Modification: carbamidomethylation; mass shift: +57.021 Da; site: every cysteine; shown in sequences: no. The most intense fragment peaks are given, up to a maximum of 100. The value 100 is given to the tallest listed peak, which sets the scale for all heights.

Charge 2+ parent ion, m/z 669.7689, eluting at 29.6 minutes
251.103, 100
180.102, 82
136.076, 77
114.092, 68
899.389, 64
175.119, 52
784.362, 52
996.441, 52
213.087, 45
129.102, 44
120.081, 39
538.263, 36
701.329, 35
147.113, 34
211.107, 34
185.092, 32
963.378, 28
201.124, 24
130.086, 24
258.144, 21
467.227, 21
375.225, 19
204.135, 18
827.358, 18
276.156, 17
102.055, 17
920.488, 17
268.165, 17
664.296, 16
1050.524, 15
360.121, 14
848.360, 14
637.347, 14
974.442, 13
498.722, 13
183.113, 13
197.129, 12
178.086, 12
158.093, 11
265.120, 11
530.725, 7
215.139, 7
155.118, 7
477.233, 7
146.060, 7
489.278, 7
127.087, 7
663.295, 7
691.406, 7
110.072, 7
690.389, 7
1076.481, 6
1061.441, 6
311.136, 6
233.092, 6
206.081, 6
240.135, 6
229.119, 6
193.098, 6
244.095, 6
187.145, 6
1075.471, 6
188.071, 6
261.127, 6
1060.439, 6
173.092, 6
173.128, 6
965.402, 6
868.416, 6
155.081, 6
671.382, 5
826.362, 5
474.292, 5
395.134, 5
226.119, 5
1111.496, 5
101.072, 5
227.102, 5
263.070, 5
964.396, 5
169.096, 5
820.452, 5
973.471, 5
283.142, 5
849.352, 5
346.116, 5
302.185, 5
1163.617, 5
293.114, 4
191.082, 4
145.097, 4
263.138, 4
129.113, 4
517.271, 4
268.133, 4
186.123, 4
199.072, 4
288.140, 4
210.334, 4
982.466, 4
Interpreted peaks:
102.055 immonium E
129.113 immonium R
136.076 immonium Y
158.093 y(1)-17
175.119 y(1)
251.103 a(2)
360.121 internal PDM[Oxidation]
467.227 y(3)
498.722 y(8)-64^2
530.725 y(8)^2
538.263 y(4)
701.329 y(5)
784.362 y(6)-64
848.360 y(6)
899.389 y(7)-64
963.378 y(7)
996.441 y(8)-64
1060.439 y(8)
1061.441 y(8) isotope
Putative IDs:
- DYPDM[Oxidation]YAYER | 99%
Chemical formula: C59H79N13O21S | Bonds covered: 7 of 9 | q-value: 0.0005 | Source protein: FMN hydroxy acid dehydrogenase domain-containing protein (PTTT1_LOCUS47036, A0A8J9SF58) | Position in protein: 365-374 | Neutral mass: 1337.523 Da

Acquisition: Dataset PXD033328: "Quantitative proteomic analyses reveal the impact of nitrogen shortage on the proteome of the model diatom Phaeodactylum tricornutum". Organism(s): Phaeodactylum tricornutum. Experimental condition: strain: Pt1 CCMP2561; material: cells; time: 7 days. Proteins were cut into peptides with trypsin. The instrument was Q Exactive HF, and the fragmentation method was HCD.